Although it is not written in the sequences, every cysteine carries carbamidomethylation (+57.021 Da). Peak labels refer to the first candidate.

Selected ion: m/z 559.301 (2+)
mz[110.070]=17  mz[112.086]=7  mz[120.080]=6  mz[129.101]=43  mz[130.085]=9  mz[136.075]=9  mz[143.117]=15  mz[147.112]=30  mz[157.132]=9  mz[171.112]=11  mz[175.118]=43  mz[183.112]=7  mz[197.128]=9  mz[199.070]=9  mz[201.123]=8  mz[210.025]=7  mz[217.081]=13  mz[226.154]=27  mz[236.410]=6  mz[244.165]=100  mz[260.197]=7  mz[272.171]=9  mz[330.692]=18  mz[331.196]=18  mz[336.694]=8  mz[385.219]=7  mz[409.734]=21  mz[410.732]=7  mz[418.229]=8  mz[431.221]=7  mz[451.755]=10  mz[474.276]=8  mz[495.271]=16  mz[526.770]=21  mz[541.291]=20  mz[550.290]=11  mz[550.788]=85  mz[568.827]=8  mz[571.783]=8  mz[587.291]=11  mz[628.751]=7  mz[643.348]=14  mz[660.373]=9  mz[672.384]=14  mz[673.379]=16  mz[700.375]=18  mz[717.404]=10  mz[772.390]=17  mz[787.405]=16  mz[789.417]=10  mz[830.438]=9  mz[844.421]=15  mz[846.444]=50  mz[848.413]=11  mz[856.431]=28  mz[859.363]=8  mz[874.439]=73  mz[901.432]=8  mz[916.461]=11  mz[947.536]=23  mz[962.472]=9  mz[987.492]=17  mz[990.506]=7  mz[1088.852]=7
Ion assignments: y1 147.11 | y2 244.17 | y3 331.20 | y4 418.23 | y7 848.41 | b3 385.22 | b4 587.29 | b5 700.38 | b6 787.41 | b7 874.44 | y1-H2O 129.10 | y1-NH3 130.09 | y2-H2O 226.15 | y8-NH3 987.49 | b7-H2O 856.43 | a5 672.38 | a7 846.44 | prec-NH3++ 550.79 | internal IS-H2O 183.11 | internal IS 201.12 | immonium R-NH3 112.09
Candidate: LRDW[+15.9949]ISSPK
Conf.: moderate, 75%

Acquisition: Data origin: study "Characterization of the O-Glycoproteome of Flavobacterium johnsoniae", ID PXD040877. The analysed material came from Flavobacterium johnsoniae UW101. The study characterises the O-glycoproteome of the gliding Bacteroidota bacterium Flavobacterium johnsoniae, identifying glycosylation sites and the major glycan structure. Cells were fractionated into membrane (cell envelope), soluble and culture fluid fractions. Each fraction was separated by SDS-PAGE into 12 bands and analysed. Sample conditions: strain: UW101; extract: SDS-PAGE gel bands, trypsin digest. Protease: trypsin. These spectra were measured on Orbitrap Fusion Lumos.